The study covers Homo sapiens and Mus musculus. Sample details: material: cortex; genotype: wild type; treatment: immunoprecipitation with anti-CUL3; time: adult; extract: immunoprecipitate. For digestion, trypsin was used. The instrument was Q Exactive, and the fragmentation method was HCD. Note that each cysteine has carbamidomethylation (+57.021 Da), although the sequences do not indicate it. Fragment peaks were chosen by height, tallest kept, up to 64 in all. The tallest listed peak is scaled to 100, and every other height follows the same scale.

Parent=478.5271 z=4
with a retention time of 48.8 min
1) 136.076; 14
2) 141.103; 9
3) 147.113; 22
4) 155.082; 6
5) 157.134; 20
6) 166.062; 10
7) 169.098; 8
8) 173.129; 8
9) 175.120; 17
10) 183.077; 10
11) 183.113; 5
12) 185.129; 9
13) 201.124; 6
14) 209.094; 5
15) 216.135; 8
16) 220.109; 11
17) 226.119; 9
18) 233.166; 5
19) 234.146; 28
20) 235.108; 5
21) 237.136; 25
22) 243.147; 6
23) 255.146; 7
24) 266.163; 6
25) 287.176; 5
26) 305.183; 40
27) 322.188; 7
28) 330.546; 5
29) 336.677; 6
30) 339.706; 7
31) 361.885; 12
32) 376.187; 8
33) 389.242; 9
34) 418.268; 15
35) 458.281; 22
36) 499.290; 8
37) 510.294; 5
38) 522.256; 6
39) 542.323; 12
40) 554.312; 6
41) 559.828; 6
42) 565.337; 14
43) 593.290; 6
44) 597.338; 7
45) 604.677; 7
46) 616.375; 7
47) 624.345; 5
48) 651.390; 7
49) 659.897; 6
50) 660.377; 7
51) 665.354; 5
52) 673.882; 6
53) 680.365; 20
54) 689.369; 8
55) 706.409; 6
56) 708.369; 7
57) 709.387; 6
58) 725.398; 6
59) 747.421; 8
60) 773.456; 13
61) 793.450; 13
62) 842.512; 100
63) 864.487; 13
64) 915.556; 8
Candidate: VHKINNVNKALDFIASK [secure]
Mods: none; Molecular formula: C86H143N25O24; Calculated monoisotopic mass: 1910.0738 Da; Mass error: +2.9 ppm; Explained intensity: 38%; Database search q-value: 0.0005; Observed mass: 1910.079 Da; Residues the ladder does not order: K3-N5, V7-K9
Ion assignments: 147.113 (y1) | 201.124 (y4-NH3^2) | 216.135 (y2-H2O) | 234.146 (y2) | 237.136 (b2) | 287.176 (y3-H2O) | 305.183 (y3) | 376.187 (int(LDF)) | 418.268 (y4) | 559.828 (b10^2) | 565.337 (y5) | 604.677 (y16^3) | 616.375 (b11^2) | 660.377 (y12^2) | 673.882 (b12^2) | 680.365 (y6) | 689.369 (b6-NH3) | 706.409 (b6) | 747.421 (b13^2) | 793.450 (y7) | 864.487 (y8)